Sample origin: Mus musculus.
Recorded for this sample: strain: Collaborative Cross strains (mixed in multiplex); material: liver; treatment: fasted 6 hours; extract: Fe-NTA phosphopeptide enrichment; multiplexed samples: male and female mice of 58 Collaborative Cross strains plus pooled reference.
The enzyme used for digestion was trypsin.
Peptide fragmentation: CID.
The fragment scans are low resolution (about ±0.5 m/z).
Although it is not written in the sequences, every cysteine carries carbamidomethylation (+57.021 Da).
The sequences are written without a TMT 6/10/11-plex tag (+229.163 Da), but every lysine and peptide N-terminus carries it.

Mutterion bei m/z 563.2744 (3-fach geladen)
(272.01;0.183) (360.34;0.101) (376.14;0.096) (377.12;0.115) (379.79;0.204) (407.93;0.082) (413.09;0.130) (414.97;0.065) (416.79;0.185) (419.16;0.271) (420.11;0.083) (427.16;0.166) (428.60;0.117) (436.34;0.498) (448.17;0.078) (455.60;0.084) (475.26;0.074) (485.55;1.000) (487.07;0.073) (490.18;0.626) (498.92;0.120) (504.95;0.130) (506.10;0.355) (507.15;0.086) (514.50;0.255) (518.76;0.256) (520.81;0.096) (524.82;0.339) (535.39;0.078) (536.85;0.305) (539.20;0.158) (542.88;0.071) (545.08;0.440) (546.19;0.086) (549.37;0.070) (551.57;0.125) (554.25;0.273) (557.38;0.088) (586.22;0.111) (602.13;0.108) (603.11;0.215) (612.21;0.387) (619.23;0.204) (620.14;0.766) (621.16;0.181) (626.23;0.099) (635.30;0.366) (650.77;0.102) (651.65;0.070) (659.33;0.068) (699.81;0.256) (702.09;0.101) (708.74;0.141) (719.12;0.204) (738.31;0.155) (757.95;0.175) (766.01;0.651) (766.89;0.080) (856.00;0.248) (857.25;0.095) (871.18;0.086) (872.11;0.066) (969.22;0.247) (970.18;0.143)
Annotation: 272.01 is y2; 419.16 is y3; 506.10 is y4; 620.14 is y5; 719.12 is y6; 360.34 is y6^2; 416.79 is y7^2; 856.00 is b5; 969.22 is b6; 635.30 is b9^2; 602.13 is y5-18; 603.11 is y5-17; 436.34 is b6-98^2; 542.88 is b8-98^2; 586.22 is b9-98^2; 626.23 is b9-18^2; 485.55 is b6^2 or b7-98^2; 708.74 is b10^2 or b11-98^2; 557.38 is precursor-18^3; 420.11 is y3 M+1; 507.15 is y4 M+1; 621.16 is y5 M+1; 970.18 is b6 M+1
Interpretation: QAS[Phospho]MELVNSFPR
Reliability: 99%
Modified residues: phosphorylation on S3; Molecular formula: C67[13C]4H116N18[15N]O24PS; Calculated mass: 1686.8003 Da; Mass error: +0.6 ppm; Explained intensity: 45%; Cleavages seen: 6 of 11; Species: Mus musculus; Observed mass: 1686.801 Da